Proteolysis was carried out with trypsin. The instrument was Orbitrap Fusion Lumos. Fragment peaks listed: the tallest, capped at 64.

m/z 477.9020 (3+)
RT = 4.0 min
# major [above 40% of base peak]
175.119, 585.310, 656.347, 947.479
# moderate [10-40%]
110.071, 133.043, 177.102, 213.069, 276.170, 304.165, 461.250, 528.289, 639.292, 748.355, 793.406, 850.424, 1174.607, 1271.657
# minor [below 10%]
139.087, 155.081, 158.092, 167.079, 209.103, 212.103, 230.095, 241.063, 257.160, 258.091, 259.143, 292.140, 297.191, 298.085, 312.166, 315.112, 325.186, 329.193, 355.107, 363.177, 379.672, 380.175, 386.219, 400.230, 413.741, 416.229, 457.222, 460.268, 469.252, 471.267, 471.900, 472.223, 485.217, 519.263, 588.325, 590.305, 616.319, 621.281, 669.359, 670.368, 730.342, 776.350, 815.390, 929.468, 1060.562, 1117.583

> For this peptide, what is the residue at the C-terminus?
Arginine, i.e. R.

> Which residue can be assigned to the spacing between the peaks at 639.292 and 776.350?
The difference is 137.058, which corresponds to histidine (H), residue mass 137.059.

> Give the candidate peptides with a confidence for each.
C[Carbamidomethyl]PGGLPGHAGGAAPGR
Probability correct: 0.99

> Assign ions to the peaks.
H immonium at 110.07, a1 at 133.04, PG internal at 155.08, y1-NH3 at 158.09, y1 at 175.12, HA internal at 209.10, PGG internal at 212.10, a2 at 230.10, b2 at 258.09, PGH internal at 292.14, y3-NH3 at 312.17, b3 at 315.11, PGGL internal at 325.19, y3 at 329.19, PGHA internal at 363.18, b8-H2O++ at 379.67, y4 at 400.23, a5 at 457.22, y5 at 471.27, prec-H2O+++ at 471.90, prec-NH3+++ at 472.22, b5 at 485.22, y6 at 528.29, y7 at 585.31, b7-H2O at 621.28, b7 at 639.29, y8 at 656.35, a8 at 748.36, b8 at 776.35, y9 at 793.41, y10 at 850.42, y11 at 947.48, y12 at 1060.56, y13 at 1117.58, y14 at 1174.61, y15 at 1271.66

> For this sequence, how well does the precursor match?
Against the calculated m/z of 477.9018, the error is +0.3 ppm.